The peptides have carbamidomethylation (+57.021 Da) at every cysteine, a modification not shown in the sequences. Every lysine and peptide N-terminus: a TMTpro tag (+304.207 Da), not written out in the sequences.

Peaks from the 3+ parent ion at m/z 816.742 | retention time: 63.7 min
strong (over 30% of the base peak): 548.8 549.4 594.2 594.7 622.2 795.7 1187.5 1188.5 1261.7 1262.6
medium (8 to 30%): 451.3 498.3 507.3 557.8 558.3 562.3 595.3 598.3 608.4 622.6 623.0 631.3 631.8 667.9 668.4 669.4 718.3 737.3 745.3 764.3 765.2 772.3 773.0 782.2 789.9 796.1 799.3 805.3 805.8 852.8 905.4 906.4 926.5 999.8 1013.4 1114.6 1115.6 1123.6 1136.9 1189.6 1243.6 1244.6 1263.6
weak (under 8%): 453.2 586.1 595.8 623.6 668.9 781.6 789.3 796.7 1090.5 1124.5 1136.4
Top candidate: HVQWSATFPNACM(+15.99)M(+15.99)K
ID confidence: confident, 99%
Elemental formula: C95[13C]14H168N24[15N]4O29S3; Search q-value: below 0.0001; Species: Streptomyces formicae
Marked peaks: 451.3 y1; 598.3 y2; 745.3 y3; 905.4 y4; 453.2 y4^2; 1090.5 y6; 1187.5 y7; 594.7 y7^2; 667.9 y8^2; 718.3 y9^2; 1013.4 b6; 507.3 b6^2; 1114.6 b7; 558.3 b7^2; 1261.7 b8; 631.8 b8^2; 737.3 b10^2; 772.3 b11^2; 852.8 b12^2; 999.8 b14^2; 548.8 b7-H2O^2; 622.2 b8-H2O^2; 906.4 y4 13C; 1188.5 y7 13C

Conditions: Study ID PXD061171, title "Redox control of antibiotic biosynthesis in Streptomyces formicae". The sample is from Streptomyces formicae. Experimental condition: material: whole-cell biomass; medium: SFM agar; time: 5 days growth. Peptides were produced with trypsin as the protease. These are CID spectra acquired on Orbitrap Eclipse. Expect fragment mass errors of up to 0.5 m/z.